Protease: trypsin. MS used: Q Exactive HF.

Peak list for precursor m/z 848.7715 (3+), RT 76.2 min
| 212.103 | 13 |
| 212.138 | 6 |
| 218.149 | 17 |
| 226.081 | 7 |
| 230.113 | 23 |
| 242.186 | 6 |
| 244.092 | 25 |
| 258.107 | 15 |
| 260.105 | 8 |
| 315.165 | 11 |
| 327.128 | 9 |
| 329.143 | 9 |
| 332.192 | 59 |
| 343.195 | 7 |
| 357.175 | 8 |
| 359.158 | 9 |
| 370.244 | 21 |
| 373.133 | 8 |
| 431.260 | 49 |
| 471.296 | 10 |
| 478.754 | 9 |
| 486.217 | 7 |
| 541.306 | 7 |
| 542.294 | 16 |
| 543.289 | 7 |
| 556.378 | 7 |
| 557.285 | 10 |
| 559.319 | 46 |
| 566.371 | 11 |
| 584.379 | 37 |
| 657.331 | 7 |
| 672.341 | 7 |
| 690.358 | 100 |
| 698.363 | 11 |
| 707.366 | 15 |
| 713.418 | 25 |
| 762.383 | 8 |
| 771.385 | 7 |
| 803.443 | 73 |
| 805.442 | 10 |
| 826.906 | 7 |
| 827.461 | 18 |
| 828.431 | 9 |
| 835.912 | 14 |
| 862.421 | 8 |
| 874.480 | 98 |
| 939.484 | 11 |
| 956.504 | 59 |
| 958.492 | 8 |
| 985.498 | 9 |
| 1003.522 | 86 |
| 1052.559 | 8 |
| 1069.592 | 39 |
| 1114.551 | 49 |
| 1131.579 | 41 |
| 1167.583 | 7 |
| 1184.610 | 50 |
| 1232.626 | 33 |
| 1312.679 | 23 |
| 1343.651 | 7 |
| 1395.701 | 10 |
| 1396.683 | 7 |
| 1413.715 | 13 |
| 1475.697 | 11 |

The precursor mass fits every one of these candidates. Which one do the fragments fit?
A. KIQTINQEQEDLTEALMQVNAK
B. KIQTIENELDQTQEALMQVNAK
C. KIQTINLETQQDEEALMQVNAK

(B)
Tally of matched b and y ions: 15 for A, 25 for B and 14 for C.

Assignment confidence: very high, 99%
Peak assignments:
212.103 QT-H2O internal
218.149 y2
226.081 EN-H2O internal
230.113 QT internal
242.186 b2
244.092 EN internal
258.107 QE internal
260.105 MQ internal
315.165 y3-NH3
329.143 QEA internal
332.192 y3
343.195 IQT internal
357.175 IEN internal
359.158 TQE internal
370.244 b3
373.133 ENE internal
431.260 y4
471.296 b4
478.754 b8++
486.217 IENE internal
542.294 y5-NH3
556.378 a5
557.285 y10-H2O++
559.319 y5
584.379 b5
690.358 y6
698.363 b12-H2O++
707.366 b12++
713.418 b6
762.383 b13-H2O++
771.385 b13++
803.443 y7
826.906 b14-H2O++
827.461 b7
835.912 b14++
862.421 b15-H2O++
874.480 y8
939.484 b8-NH3
956.504 b8
1003.522 y9
1052.559 b9-NH3
1069.592 b9
1114.551 y10-NH3
1131.579 y10
1167.583 b10-NH3
1184.610 b10
1232.626 y11
1312.679 b11
1343.651 y12-NH3
1395.701 b12-H2O
1396.683 b12-NH3
1413.715 b12